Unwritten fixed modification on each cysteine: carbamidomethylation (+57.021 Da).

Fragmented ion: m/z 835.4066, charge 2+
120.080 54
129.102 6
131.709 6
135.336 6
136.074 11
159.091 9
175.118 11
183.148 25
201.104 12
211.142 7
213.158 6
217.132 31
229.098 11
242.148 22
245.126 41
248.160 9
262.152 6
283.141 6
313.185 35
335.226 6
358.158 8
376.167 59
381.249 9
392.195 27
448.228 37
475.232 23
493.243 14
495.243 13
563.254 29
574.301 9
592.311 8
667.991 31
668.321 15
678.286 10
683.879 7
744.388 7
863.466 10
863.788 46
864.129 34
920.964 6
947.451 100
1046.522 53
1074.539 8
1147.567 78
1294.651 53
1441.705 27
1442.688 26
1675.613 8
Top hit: MPFFTVLGVDDWSR - confident
PTMs: none | Cleavages seen: 10 of 13 | Species: Toxoplasma gondii | Observed mass: 1668.799 Da | Residues the ladder does not order: M1-P2, L7-V9
Peak labels: 120.080 imm. F | 159.091 imm. W | 175.118 y1 | 201.104 a2 | 213.158 int(VL) | 229.098 b2 | 245.126 y2-NH3 | 262.152 y2 | 358.158 b3-H2O | 376.167 b3 | 392.195 int(PFF) | 448.228 y3 | 493.243 int(PFFT) | 563.254 y4 | 592.311 int(PFFTV) | 678.286 y5 | 947.451 y8 | 1046.522 y9 | 1147.567 y10 | 1294.651 y11 | 1441.705 y12

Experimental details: Taxonomy: Toxoplasma gondii GT1. The proteins had been digested by trypsin. Instrument used: Q Exactive Plus.